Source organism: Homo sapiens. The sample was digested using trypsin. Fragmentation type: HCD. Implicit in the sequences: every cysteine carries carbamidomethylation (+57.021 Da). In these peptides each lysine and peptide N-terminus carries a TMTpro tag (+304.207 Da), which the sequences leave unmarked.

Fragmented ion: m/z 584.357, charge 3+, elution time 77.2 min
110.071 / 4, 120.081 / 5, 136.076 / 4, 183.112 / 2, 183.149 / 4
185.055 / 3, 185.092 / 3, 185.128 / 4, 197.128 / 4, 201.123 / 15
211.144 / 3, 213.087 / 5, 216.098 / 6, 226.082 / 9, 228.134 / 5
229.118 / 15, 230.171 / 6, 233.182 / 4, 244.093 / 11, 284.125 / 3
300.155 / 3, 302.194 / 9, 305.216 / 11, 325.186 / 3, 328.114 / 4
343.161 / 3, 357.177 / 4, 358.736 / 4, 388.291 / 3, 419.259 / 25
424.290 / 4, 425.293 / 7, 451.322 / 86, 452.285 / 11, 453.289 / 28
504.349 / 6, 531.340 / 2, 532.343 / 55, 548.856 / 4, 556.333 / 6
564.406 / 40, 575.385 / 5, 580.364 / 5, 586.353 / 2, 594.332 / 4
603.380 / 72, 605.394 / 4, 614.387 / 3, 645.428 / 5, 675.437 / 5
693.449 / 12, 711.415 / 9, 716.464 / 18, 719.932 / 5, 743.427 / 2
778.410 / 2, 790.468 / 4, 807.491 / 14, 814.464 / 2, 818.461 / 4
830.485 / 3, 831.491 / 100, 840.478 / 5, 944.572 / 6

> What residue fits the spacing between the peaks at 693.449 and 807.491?
The separation is 114.042, consistent with asparagine (N) at residue mass 114.043.

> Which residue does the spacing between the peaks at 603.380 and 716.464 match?
A gap of 113.084 fits leucine or isoleucine (L/I), residue mass 113.084.

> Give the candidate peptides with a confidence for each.
#1 NLALDINELK [confident]

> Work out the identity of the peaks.
y1 at 451.32, y2 at 564.41, y3 at 693.45, y4 at 807.49, b1 at 419.26, b2 at 532.34, b3 at 603.38, b4 at 716.46, b5 at 831.49, b6 at 944.57, y3-H2O at 675.44, y4-NH3 at 790.47, b3-NH3 at 586.35, b5-NH3 at 814.46, a2 at 504.35, a3 at 575.39, LA internal at 185.13, LD-CO internal at 201.12, NE-CO internal at 216.10, NE-H2O internal at 226.08, IN internal at 228.13, LD internal at 229.12, NE internal at 244.09, ALD internal at 300.16, DIN internal at 343.16, INE internal at 357.18, intact tag at 305.22

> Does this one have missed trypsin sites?
None were missed.